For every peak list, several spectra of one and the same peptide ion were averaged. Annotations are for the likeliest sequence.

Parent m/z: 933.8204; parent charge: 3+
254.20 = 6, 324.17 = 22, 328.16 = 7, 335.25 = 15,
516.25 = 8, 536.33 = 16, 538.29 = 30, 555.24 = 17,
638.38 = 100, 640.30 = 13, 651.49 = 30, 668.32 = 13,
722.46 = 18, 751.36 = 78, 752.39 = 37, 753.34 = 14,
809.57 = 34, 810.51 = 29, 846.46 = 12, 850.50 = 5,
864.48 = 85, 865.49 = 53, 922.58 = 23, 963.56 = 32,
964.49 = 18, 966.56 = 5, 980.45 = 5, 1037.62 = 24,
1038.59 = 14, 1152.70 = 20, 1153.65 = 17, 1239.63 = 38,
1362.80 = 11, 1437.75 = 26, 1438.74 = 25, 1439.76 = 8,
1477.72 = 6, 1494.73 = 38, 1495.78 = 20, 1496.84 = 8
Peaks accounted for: 335.25 [b3-H2O] | 638.38 [b6] | 651.49 [y7] | 722.46 [y8] | 751.36 [b7] | 752.39 [b7 iso1] | 809.57 [y9] | 846.46 [b8-H2O] | 864.48 [b8] | 865.49 [b8 iso1] | 922.58 [y10] | 963.56 [b9] | 964.49 [b9 iso1] | 1037.62 [y11] | 1038.59 [y11 iso1] | 1152.70 [y12] | 1153.65 [y12 iso1] | 1239.63 [y13] | 1362.80 [b14] | 1437.75 [y15] | 1438.74 [y15 iso1] | 1477.72 [y16-NH3] | 1494.73 [y16] | 1495.78 [y16 iso1]
Proposed sequence: SQHADVLIVN[+0.9840]GGLGPTSDDLSAL[+6.0201]AAATAK
Confidence: 90%
Could also be: -
Modifications: deamidation on N10 and a heavy SILAC label on L23; Chemical formula: C113[13C]6H197N33O44; Monoisotopic mass: 2798.4393 Da; Backbone bonds with an ion: 13 of 28

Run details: The sample was obtained from Escherichia coli. For these spectra the fragmentation method was HCD. Low-resolution MS/MS; allow 0.5 m/z on fragment masses.